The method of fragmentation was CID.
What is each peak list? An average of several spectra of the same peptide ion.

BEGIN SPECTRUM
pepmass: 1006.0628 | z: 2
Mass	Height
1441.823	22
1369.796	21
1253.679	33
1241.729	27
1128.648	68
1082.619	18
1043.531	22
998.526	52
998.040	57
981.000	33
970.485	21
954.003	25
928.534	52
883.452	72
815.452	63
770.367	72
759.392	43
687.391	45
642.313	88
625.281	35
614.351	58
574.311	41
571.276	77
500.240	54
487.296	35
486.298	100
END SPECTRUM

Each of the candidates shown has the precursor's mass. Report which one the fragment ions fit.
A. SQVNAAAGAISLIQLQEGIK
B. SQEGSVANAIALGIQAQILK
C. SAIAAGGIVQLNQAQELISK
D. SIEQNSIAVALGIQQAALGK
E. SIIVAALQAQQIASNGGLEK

The answer is A, SQVNAAAGAISLIQLQEGIK.

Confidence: secure, 99%
Annotated peaks: 500.240 is b5 | 571.276 is b6 | 574.311 is y5 | 625.281 is b7-NH3 | 642.313 is b7 | 687.391 is y6 | 770.367 is b9 | 815.452 is y7 | 883.452 is b10 | 928.534 is y8 | 970.485 is b11 | 1128.648 is y10 | 1241.729 is y11 | 1369.796 is y13